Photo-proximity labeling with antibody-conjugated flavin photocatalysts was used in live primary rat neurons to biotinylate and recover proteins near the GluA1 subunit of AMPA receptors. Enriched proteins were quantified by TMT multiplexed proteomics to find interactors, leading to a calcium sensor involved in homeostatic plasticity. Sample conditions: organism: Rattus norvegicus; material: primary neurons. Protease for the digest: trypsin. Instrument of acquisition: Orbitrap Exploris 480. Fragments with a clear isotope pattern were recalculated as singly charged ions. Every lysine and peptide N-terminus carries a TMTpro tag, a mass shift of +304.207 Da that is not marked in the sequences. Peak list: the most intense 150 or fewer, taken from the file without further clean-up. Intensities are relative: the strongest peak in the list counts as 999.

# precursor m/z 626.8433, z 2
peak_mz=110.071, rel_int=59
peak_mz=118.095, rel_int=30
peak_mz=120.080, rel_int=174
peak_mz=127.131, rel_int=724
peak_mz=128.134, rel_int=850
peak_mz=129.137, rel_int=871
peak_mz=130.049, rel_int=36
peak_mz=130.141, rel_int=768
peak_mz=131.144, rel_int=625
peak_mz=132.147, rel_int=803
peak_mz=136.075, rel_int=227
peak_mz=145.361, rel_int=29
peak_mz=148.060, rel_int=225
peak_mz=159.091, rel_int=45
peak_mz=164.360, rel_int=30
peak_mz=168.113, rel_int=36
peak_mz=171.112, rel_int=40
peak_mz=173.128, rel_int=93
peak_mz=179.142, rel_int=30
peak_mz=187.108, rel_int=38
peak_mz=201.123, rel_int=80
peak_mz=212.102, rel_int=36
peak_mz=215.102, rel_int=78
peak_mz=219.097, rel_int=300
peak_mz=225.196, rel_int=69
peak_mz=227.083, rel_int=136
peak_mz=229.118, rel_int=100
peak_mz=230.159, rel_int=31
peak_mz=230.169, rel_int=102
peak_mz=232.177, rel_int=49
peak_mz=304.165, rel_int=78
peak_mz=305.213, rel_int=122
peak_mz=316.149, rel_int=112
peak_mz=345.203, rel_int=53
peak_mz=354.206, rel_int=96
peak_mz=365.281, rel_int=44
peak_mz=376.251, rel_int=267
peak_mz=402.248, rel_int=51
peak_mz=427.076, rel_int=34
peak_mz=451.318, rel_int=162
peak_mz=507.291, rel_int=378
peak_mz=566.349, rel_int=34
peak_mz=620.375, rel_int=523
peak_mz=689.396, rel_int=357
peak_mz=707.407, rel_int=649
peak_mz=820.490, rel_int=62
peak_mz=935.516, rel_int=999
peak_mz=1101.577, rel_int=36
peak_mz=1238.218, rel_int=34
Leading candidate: AMLSIDVAE
Match probability: 0.99
Other contenders: none close
Modifications: only the fixed ones | Elemental formula: C48[13C]7H94N10[15N]2O18S | Monoisotopic mass: 1251.6705 Da | Error: +1.2 ppm | Explained intensity: 84% | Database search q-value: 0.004 | Stretches of unproven order: none
Identified fragments:
ion	m/z
y1	148.060
y2	219.097
b1	376.251
b2	507.291
b3	620.375
b4	707.407
b5	820.490
b6	935.516
y1-H2O	130.049
b4-H2O	689.396
internal VA	171.112
internal LS-CO	173.128
internal DV-CO	187.108
internal LS	201.123
internal DV	215.102
internal ID	229.118
internal SID	316.149
tag ion	305.213
reporter ion	127.131
reporter ion	128.134
reporter ion	129.137
reporter ion	130.141
reporter ion	131.144
reporter ion	132.147